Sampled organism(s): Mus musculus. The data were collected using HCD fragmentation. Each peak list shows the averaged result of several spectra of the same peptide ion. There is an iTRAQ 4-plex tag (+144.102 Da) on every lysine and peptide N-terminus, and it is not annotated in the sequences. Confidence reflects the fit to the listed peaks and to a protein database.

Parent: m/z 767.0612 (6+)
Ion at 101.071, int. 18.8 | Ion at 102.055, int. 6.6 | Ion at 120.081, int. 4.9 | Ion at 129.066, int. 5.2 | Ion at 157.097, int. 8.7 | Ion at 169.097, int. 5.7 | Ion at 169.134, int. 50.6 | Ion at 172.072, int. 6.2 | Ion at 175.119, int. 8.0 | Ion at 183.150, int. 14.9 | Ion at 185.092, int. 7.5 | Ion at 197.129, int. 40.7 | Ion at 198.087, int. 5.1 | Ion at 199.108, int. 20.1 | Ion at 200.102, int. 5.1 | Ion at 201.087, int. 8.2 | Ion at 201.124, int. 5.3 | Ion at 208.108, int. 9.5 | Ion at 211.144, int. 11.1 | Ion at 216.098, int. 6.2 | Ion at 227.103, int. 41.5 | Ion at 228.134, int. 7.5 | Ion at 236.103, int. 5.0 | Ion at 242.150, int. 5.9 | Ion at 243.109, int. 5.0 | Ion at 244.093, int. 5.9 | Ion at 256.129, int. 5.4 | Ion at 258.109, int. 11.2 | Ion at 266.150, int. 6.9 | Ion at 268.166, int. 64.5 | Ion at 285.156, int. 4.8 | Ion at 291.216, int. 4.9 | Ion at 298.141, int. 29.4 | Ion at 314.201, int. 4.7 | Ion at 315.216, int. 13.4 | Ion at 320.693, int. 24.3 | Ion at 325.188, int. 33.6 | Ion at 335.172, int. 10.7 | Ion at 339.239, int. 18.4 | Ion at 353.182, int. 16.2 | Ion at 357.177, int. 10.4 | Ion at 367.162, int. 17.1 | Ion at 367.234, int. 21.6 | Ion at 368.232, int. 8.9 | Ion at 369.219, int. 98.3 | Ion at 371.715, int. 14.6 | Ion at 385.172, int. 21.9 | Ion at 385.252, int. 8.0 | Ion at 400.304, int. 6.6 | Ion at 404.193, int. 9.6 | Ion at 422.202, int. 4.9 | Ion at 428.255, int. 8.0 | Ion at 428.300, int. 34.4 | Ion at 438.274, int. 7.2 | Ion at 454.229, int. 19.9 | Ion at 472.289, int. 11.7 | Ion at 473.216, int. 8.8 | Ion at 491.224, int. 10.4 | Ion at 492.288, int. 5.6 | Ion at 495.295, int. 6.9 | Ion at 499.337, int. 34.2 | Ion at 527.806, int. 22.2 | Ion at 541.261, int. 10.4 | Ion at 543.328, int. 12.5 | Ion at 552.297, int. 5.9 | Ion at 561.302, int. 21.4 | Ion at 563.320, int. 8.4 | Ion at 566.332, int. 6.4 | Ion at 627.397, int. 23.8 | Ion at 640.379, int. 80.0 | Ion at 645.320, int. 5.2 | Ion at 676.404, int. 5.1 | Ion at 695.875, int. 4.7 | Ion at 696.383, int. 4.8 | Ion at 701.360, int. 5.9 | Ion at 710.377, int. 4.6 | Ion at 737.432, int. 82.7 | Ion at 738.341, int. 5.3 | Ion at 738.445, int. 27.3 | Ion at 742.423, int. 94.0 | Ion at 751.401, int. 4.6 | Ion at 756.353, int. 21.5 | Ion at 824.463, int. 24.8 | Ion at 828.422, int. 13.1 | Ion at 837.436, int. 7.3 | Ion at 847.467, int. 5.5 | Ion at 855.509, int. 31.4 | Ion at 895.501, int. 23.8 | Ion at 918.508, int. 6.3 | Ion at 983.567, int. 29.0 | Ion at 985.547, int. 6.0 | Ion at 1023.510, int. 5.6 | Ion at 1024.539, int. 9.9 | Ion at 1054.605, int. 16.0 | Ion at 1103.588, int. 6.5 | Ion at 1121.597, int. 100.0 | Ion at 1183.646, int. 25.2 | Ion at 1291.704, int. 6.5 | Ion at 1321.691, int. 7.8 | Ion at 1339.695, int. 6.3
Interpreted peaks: 175.12 y1; 385.25 y3; 472.29 y4; 543.33 y5; 640.38 y6; 320.69 y6²⁺; 737.43 y7; 369.22 y7²⁺; 824.46 y8; 895.50 y9; 1024.54 y10; 1121.60 y11; 561.30 y11²⁺; 1291.70 y13; 315.22 b2; 428.30 b3; 499.34 b4; 627.40 b5; 742.42 b6; 855.51 b7; 983.57 b8; 1054.61 b9; 1183.65 b10; 368.23 y3-NH3; 228.13 y4-NH3²⁺; 1103.59 y11-H2O; 552.30 y11-H2O²⁺; 1339.70 b12-H3PO4; 400.30 a3; 129.07 GA internal; 157.10 SP-CO internal; 169.10 PA internal; 169.13 PV-CO internal; 172.07 NG internal; 183.15 PL-CO internal; 185.09 SP internal; 197.13 PV internal; 198.09 SQ-H2O internal; 199.11 PE-CO internal; 200.10 AQ internal; 201.09 AE internal; 211.14 PL internal; 216.10 SQ internal; 227.10 PE internal; 242.15 LQ internal; 243.11 NGA internal; 244.09 QD internal; 256.13 PAS internal; 258.11 QE internal; 266.15 PPA internal; 268.17 APV internal; 285.16 LNG internal; 298.14 PEA internal; 325.19 PVQ internal; 353.18 PPAS internal; 357.18 QDL internal; 367.23 PVAV internal; 385.17 PEAS internal; 438.27 PLLN internal; 454.23 PVQE internal; 495.30 PLLNG internal; 541.26 PVQES internal; 563.32 PPASPL internal; 566.33 PLLNGA internal; 101.07 imm. Q; 102.06 imm. E; 738.45 y7 isotope
Interpretation: GLLAQDLQAESS[Phospho]PPASPLLNGAPVQESSQPVAVPEASPPASPLR
Assignment confidence: 0.55
Could also be: GLLAQDLQAESSPPAS[Phospho]PLLNGAPVQESSQPVAVPEASPPASPLR, 0.25; GLLAQDLQAES[Phospho]SPPASPLLNGAPVQESSQPVAVPEASPPASPLR, 0.15
The peaks do not settle the modification site.